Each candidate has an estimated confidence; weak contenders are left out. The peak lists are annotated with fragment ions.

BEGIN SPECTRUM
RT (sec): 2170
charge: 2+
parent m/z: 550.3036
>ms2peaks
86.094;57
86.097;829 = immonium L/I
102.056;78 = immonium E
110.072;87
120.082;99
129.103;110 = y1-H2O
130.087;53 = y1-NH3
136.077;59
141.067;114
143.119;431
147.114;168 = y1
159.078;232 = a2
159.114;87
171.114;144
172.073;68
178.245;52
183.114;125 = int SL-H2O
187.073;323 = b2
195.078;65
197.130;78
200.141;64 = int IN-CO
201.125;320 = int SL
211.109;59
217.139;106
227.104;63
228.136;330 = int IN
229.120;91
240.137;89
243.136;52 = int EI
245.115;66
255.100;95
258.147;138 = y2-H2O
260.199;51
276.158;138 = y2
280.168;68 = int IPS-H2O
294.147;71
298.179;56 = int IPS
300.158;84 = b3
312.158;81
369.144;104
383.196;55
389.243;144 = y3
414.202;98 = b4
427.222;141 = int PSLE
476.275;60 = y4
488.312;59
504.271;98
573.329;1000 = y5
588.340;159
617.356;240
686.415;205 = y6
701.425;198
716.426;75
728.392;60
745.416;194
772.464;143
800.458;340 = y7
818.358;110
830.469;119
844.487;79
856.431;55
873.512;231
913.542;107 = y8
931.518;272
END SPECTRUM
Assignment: GEINIPSLEK [99%]
PTMs: none | Precursor neutral mass: 1098.593 Da | Order not shown by the fragments: G1-E2

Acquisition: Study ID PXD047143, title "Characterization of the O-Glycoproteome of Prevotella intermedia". The sample under study is from Prevotella intermedia ATCC 25611 = DSM 20706. Sample conditions: strain: ATCC 25611. enzyme=trypsin. MS2 spectra: HCD, acquired on Orbitrap Fusion Lumos.